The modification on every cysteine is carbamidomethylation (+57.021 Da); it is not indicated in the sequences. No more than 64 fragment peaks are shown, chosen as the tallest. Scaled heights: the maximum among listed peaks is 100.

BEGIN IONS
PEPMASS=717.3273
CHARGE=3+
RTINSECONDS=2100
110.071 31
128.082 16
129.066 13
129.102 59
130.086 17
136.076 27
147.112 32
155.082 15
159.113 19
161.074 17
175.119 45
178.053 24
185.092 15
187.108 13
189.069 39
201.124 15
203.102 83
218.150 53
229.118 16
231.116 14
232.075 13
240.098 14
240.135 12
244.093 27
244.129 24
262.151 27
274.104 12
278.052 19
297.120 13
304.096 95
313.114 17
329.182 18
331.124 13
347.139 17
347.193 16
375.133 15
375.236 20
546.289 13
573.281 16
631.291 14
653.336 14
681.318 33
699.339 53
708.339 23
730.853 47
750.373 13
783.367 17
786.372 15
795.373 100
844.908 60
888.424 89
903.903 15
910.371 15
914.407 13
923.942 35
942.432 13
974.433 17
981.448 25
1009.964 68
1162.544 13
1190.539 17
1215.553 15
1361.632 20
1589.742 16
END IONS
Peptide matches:
- MGDASVEVTDENREAAQEAK (confidence 0.99)
Modified residues: none; Theoretical neutral mass: 2148.9593 Da; Intensity explained: 60%; Bond coverage: 13 of 19
Matched peaks: {"y1": 147.112, "y2": 218.150, "y3": 347.193, "y5": 546.289, "y10++": 573.281, "y12": 1361.632, "y12++": 681.318, "y13++": 730.853, "y14": 1589.742, "y14++": 795.373, "y15++": 844.908, "y16++": 888.424, "y17++": 923.942, "y18++": 981.448, "y19++": 1009.964, "b2": 189.069, "b3": 304.096, "b4": 375.133, "y1-H2O": 129.102, "y1-NH3": 130.086, "y2-NH3": 201.124, "y3-H2O": 329.182, "y14-H2O++": 786.372, "a2": 161.074, "a4": 347.139, "int SV-CO": 159.113, "int SV": 187.108, "int VE": 229.118, "int EN": 244.093, "int DAS": 274.104, "int GDAS": 331.124}

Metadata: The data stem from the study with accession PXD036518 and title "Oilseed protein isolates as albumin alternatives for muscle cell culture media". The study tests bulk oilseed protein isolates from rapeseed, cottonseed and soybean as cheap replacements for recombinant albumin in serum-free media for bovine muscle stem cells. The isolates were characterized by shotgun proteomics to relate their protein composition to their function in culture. Sample details: organism: Brassica napus; material: rapeseed protein isolate; extract: alkaline extraction, acid precipitation, soluble at pH 7.2, ultrafiltration 3 kDa. Proteins were cut into peptides with trypsin. Note that the data were acquired on Orbitrap Exploris 480 with HCD fragmentation.